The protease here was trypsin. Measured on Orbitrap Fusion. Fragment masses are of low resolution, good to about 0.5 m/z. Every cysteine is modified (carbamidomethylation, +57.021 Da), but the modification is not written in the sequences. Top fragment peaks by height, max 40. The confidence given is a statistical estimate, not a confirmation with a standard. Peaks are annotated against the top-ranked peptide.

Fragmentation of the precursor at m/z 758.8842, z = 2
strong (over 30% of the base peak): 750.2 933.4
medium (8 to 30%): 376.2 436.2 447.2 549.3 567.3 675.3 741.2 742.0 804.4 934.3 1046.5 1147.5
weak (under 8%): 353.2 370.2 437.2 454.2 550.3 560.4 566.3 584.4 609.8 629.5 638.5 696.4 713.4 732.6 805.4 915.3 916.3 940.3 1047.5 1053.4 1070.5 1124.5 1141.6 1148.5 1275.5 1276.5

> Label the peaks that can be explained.
m/z 376.2: y3
m/z 447.2: y4
m/z 560.4: y5
m/z 675.3: y6
m/z 804.4: y7
m/z 933.4: y8
m/z 1046.5: y9
m/z 1147.5: y10
m/z 1275.5: y11
m/z 638.5: y11++
m/z 370.2: b3
m/z 584.4: b5
m/z 713.4: b6
m/z 1070.5: b9
m/z 1141.6: b10
m/z 915.3: y8-H2O
m/z 353.2: b3-NH3
m/z 454.2: b4-NH3
m/z 566.3: b5-H2O
m/z 567.3: b5-NH3
m/z 696.4: b6-NH3
m/z 1053.4: b9-NH3
m/z 1124.5: b10-NH3
m/z 750.2: precursor-H2O++
m/z 805.4: y7 isotope
m/z 934.3: y8 isotope
m/z 1047.5: y9 isotope
m/z 1148.5: y10 isotope
m/z 1276.5: y11 isotope

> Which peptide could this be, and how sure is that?
* QLQTIEEDIANSR [secure]